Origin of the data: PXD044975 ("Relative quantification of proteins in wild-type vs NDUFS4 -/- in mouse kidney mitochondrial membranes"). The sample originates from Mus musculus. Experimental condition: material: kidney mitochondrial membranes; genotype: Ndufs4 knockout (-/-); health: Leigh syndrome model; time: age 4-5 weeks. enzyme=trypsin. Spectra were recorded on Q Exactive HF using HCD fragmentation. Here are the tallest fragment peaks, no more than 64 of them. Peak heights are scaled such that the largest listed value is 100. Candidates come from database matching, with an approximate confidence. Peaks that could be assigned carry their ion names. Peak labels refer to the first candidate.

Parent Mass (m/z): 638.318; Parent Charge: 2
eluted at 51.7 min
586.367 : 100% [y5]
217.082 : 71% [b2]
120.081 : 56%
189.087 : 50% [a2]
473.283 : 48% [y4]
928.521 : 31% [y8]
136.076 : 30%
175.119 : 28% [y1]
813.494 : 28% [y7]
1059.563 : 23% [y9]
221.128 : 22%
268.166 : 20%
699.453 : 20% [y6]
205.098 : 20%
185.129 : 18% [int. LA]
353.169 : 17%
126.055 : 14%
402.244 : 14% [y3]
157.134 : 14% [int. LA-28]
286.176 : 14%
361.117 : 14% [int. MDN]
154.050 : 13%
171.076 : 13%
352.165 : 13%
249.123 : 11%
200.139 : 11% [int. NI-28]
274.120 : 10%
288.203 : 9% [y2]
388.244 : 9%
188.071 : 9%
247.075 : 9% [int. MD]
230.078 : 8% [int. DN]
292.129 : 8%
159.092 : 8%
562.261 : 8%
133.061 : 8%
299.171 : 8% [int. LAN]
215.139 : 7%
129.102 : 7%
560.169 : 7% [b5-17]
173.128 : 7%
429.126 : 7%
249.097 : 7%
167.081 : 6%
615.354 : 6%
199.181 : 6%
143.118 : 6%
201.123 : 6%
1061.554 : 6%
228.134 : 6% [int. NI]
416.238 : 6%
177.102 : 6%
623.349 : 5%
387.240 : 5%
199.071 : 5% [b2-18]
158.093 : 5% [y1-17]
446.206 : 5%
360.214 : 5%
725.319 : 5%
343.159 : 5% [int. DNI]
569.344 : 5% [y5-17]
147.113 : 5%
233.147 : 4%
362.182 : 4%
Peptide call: SEMDNILANLR
Estimated probability: 0.90
Modified residues: none
Matched intensity: 56%
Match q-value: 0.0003
Protein match: Trifunctional enzyme subunit alpha, mitochondrial (Hadha, Q8BMS1)
Residues: 650-660
Peptide ends: one end was not made by the enzyme
Residues the ladder does not order: S1-E2